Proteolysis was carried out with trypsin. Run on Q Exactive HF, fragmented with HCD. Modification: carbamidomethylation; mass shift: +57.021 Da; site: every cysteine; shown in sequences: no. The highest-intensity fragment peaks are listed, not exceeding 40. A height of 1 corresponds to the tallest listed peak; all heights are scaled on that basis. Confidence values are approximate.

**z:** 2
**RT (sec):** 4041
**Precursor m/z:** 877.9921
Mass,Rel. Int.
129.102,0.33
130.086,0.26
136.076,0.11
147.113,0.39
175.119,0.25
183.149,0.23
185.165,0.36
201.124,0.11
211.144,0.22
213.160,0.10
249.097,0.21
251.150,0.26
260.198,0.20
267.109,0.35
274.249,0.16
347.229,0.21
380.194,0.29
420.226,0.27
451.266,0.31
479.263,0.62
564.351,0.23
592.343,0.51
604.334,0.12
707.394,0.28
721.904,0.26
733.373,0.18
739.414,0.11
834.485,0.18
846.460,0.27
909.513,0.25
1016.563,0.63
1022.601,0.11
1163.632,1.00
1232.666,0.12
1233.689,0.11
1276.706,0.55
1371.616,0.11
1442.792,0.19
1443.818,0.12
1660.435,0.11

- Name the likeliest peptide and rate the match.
  IVEHLFGLLEQESIK
Assignment confidence: confident, 99%

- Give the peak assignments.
  129.102 y1-H2O; 130.086 y1-NH3; 147.113 y1; 185.165 a2; 201.124 internal SI; 213.160 b2; 249.097 internal EH-H2O; 251.150 internal HL; 260.198 y2; 267.109 internal EH; 347.229 y3; 380.194 internal EHL; 451.266 a4; 479.263 b4; 564.351 a5; 592.343 b5; 604.334 y5; 707.394 y12^2+; 733.373 y6; 739.414 b6; 846.460 y7; 909.513 b8; 1016.563 y9; 1022.601 b9; 1163.632 y10; 1276.706 y11